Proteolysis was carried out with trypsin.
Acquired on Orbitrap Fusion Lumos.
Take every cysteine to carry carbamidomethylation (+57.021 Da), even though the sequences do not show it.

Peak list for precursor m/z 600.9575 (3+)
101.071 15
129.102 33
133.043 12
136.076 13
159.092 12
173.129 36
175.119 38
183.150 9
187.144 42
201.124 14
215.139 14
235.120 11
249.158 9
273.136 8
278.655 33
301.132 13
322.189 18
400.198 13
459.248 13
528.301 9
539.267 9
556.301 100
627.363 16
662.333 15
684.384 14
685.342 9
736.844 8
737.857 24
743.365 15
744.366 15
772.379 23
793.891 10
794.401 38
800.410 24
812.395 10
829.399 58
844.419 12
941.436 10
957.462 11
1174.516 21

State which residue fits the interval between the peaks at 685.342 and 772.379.
For a gap of 87.037, the match is serine (S), with residue mass 87.032.

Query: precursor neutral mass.
From (m/z − 1.00728) × 3 we get 1799.851 Da.

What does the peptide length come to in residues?
Its length is 15 residues.

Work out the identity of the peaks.
y_1+ (175.119), y_2+ (322.189), y_3+ (459.248), y_4+ (556.301), y_4++ (278.655), y_5+ (685.342), y_6+ (772.379), y_7+ (829.399), y_8+ (957.462), y_10+ (1174.516), b_4+ (528.301), b_5+ (627.363), b_6+ (684.384), b_7+ (844.419), y_4-NH3+ (539.267), PH internal (235.120), NW-CO internal (273.136), NW internal (301.132), VNW internal (400.198), immonium Q (101.071), immonium C(cam) (133.043), immonium W (159.092)

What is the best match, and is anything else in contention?
KVNWVGCQGSEPHFR
Probability correct: 99%

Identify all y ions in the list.
y1, y2, y3, y4, y5, y6, y7, y8 and y10.

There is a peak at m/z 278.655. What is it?
m/z 278.655, ion y_4++, the last 4 residues (PHFR), charge 2+.

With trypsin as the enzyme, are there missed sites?
Cleavage did not occur after K1; the total is 1.

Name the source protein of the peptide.
Sulfhydryl oxidase (QSOX1, A0A6J2ES96), residues 386 to 400.